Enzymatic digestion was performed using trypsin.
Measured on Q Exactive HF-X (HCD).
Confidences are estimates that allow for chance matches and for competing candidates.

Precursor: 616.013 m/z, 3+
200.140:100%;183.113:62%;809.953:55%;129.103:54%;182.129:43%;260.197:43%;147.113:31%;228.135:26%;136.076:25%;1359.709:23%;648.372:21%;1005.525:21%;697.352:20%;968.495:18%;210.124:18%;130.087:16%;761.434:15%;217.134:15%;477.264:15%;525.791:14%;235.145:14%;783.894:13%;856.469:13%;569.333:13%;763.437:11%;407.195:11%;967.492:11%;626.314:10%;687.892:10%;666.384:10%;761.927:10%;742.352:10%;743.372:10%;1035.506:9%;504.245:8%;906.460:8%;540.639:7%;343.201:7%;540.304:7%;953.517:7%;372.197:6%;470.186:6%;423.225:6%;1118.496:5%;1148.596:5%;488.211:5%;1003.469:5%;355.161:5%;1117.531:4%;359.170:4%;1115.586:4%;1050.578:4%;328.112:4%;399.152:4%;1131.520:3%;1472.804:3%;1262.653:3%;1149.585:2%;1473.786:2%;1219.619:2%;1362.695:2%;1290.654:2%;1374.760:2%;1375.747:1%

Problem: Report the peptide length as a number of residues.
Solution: It has 16 residues.

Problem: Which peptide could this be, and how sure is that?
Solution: QVPFNEVRLPPPPDIK (prob. 0.99)

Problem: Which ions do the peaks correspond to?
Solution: 147.113 -> y1 | 260.197 -> y2 | 569.333 -> y5 | 666.384 -> y6 | 763.437 -> y7 | 761.434 -> y13²⁺ | 809.953 -> y14²⁺ | 540.304 -> y14³⁺ | 228.135 -> b2 | 1374.760 -> b12 | 129.103 -> y1-H2O | 130.087 -> y1-NH3 | 648.372 -> y6-H2O | 210.124 -> b2-H2O | 200.140 -> a2 | 359.170 -> int PFN | 407.195 -> int PPPD | 423.225 -> int PPDI | 504.245 -> int PPPPD | 540.639 -> y14³⁺ iso1